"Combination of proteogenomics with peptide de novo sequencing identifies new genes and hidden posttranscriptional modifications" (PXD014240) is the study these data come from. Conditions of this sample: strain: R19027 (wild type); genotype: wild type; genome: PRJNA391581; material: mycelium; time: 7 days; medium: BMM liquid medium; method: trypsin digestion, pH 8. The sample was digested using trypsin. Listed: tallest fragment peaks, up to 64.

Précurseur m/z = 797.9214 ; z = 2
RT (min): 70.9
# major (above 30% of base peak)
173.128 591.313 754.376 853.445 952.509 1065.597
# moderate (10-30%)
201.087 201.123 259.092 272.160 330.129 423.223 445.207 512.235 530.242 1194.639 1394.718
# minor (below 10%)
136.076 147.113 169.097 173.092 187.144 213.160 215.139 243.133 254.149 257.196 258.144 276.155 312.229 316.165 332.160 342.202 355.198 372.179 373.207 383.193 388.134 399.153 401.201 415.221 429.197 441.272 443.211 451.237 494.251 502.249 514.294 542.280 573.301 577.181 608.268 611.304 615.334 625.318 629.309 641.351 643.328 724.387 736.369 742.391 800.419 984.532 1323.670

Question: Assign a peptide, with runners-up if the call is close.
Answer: SIAEEIVVYPAFEK, 99%

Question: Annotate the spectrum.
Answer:
147.11	y1
276.16	y2
423.22	y3
591.31	y5
754.38	y6
853.45	y7
952.51	y8
1065.60	y9
1194.64	y10
1323.67	y11
1394.72	y12
201.12	b2
272.16	b3
401.20	b4
530.24	b5
643.33	b6
742.39	b7
258.14	y2-H2O
573.30	y5-H2O
736.37	y6-H2O
254.15	b3-H2O
383.19	b4-H2O
512.24	b5-H2O
625.32	b6-H2O
724.39	b7-H2O
173.13	a2
373.21	a4
502.25	a5
615.33	a6
169.10	int(PA)
173.09	int(AE-CO)
201.09	int(AE)
213.16	int(IV)
215.14	int(EI-CO)
243.13	int(EI)
259.09	int(EE)
312.23	int(IVV)
316.17	int(PAF)
330.13	int(AEE)
332.16	int(YPA)
342.20	int(EIV)
372.18	int(EEI)
441.27	int(EIVV)
443.21	int(IAEE)
445.21	int(PAFE)
136.08	imm. Y

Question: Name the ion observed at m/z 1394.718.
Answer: Identity of m/z 1394.718: y12 - the last 12 residues (AEEIVVYPAFEK), charge 1+.

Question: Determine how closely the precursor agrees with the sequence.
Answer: m/z (calc) = 797.9218; error = -0.5 ppm.

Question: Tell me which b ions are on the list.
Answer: b2, b3, b4, b5, b6 and b7.